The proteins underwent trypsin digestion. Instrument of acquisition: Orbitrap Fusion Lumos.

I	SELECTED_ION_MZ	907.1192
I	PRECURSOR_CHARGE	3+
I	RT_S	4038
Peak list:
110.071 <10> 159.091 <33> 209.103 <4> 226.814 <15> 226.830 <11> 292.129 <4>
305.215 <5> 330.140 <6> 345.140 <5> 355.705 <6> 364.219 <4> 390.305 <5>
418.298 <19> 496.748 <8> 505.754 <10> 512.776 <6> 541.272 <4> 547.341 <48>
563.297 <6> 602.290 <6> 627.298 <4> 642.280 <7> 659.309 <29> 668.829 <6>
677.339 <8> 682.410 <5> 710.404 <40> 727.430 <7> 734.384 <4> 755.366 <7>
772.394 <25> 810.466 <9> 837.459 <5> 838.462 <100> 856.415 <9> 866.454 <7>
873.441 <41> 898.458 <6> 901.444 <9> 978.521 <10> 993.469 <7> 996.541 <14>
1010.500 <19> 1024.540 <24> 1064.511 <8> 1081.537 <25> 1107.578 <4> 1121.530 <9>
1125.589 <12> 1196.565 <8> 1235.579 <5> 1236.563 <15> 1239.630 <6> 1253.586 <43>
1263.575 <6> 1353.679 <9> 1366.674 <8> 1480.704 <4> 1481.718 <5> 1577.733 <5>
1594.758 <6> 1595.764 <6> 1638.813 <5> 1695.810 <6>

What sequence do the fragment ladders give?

Converting the precursor at m/z 907.1192 (3+) to neutral mass gives 2718.336 Da.

y ions, from the C-terminus, starting at water plus a proton (19.018):
y(n) 345.140: +326.122 = possibly Y + Y
y(n) 602.290: +257.150 = perhaps R + T (order unknown)
y(n) 659.309: +57.019 = G
y(n) 772.394: +113.085 = L/I
y(n) 873.441: +101.047 = T
y(n) 1010.500: +137.059 = H
y(n) 1081.537: +71.037 = A
y(n) 1196.565: +115.028 = D
y(n) 1253.586: +57.021 = G
y(n) 1366.674: +113.088 = L/I
y(n) 1480.704: +114.030 = N
y(n) 1594.758: +114.054 = N
y(n) 1695.810: +101.052 = T
Intact peptide (MH+) less the final y ion: 1023.53 = unidentified residues

b series, N-terminal end first, starting from the mass of a proton (1.007):
b1 418.298: +417.291 = L/I with the terminal +304.21
b2 547.341: +129.043 = E
b3 710.404: +163.063 = Y
b4 838.462: +128.058 = Q
b5 1024.540: +186.078 = W
b6 1125.589: +101.049 = T
b7 1239.630: +114.041 = N
b8 1353.679: +114.049 = N
b(n) 1638.813: +285.134 = perhaps E + R, or V + W (order unknown)

Together the steps give (tmtpro)-LEYQWTNNLGDAHTLG[257.150 Da][326.122 Da], with each open stretch written as its mass. L stands for leucine or isoleucine, which have the same mass.

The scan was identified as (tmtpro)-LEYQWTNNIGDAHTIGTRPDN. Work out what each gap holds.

257.150 Da is TR, whose residues add up to 257.149.
326.122 Da is PDN, whose residues add up to 326.123.
The peptide's calculated mass is 2718.332 Da.

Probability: 99%
Ion assignments: 838.462 b4, 547.341 b2, 1253.586 y12, 873.441 y8, 710.404 b3, 159.091 imm W, 659.309 y6, 1081.537 y10, 772.394 y7, 1024.540 b5, 418.298 b1, 1010.500 y9, 1236.563 y12-17, 996.541 a5, 1125.589 b6, 505.754 y9^2, 110.071 imm H, 901.444 precursor-17^3, 1353.679 b8, 810.466 a4, 856.415 y8-17, 1366.674 y13, 496.748 y9-18^2, 1064.511 y10-17, 1196.565 y11, 642.280 y6-17, 993.469 y9-17, 755.366 y7-17, 1595.764 y15 iso1, 1239.630 b7, 1695.810 y16, 330.140 TNN internal, 1594.758 y15, 602.290 y5, 1638.813 b11, 345.140 y3, 682.410 a3, 1481.718 y14 iso1, 390.305 a1, 1235.579 y12-18, 1577.733 y15-17, 305.215 cleaved tag, 541.272 y10^2, 1107.578 b6-18, 292.129 YQ internal, 209.103 AH internal, 1480.704 y14, 627.298 y12^2